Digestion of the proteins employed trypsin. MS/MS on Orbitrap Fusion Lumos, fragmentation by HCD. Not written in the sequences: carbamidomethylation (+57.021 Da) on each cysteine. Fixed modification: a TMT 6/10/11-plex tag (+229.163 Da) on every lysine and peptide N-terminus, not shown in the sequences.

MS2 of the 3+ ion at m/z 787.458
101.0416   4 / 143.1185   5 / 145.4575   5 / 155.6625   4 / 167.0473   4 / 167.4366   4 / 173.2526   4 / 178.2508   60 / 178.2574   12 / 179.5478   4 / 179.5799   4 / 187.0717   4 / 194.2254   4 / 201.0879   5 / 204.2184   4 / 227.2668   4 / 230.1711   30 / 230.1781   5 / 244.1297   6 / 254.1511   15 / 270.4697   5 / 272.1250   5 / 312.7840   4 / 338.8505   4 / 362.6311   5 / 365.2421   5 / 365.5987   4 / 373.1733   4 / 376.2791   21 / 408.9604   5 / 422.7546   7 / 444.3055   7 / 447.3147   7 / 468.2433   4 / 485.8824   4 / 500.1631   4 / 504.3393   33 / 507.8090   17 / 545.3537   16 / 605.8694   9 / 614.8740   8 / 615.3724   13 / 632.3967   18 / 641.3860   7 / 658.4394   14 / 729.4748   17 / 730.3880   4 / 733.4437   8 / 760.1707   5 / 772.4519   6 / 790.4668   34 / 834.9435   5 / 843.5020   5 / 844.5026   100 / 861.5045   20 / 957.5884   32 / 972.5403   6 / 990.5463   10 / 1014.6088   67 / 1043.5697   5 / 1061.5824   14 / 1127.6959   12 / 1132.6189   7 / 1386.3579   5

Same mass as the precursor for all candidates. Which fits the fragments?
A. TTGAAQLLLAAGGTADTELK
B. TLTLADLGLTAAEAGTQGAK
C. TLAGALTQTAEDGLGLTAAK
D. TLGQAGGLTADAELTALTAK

B, TLTLADLGLTAAEAGTQGAK. The matched b and y ions number 1 for A, 18 for B, 3 for C and 3 for D.

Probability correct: 99%
What each peak is: 844.5026 b6, 1014.6088 b8, 790.4668 y6, 504.3393 y3, 957.5884 b7, 230.1711 tag ion, 376.2791 y1, 861.5045 y7, 632.3967 y4, 729.4748 b5, 545.3537 b3, 658.4394 b4, 1061.5824 y9, 615.3724 y4-NH3, 1127.6959 b9, 990.5463 y8, 733.4437 y5, 1132.6189 y10, 447.3147 y2, 444.3055 b2, 772.4519 y6-H2O, 244.1297 int TAA, 972.5403 y8-H2O, 201.0879 int AE, 843.5020 y7-H2O, 272.1250 int AAE, 1043.5697 y9-H2O, 187.0717 int AD, 373.1733 int TAAE